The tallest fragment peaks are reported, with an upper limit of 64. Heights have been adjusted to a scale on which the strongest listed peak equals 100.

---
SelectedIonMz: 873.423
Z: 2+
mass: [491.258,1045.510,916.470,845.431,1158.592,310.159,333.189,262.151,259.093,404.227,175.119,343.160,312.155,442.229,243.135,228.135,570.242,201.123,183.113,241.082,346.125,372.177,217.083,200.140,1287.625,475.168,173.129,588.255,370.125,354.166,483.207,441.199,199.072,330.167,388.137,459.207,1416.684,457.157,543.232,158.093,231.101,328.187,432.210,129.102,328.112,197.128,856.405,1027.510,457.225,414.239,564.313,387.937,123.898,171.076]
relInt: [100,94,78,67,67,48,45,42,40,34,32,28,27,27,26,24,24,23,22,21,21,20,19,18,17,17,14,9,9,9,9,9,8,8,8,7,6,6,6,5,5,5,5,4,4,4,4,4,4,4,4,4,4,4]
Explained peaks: y1-17 (158.093), a2 (173.129), y1 (175.119), b2-18 (183.113), internal SE-18 (199.072), b2 (201.123), internal SE (217.083), internal EE-18 (241.082), internal EL (243.135), internal EE (259.093), y2 (262.151), b3-18 (312.155), internal SEE-18 (328.112), b3 (330.167), y3 (333.189), internal SEE (346.125), internal EEL-18 (354.166), internal EEE-18 (370.125), internal EEL (372.177), internal EEE (388.137), y4 (404.227), b4-18 (441.199), b4 (459.207), internal SEEE (475.168), y5 (491.258), b5-18 (570.242), b5 (588.255), y6 (845.431), y7 (916.470), y8-18 (1027.510), y8 (1045.510), y9 (1158.592), y10 (1287.625), y11 (1416.684)
Putative IDs:
  LSEEELEAK[Biotin]SAASR (90%)
PTMs: biotinylation on K9 | Molecular formula: C72H120N20O28S | Calculated mass: 1744.8302 Da | Intensity explained: 81% | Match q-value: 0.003 | Protein: Glutathione S-transferase (SMACR_04477, A0A8S9A1Q6) | Organism: Sordaria macrospora | Observed mass: 1744.831 Da

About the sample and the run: Sample organism: Sordaria macrospora. Sample details: material: mycelium, biotin affinity-enriched proteins; medium: Biomalt maize medium. Digestion protease: trypsin. Measured on Q Exactive HF. The software merged each recognised isotope cluster into one peak at charge 1.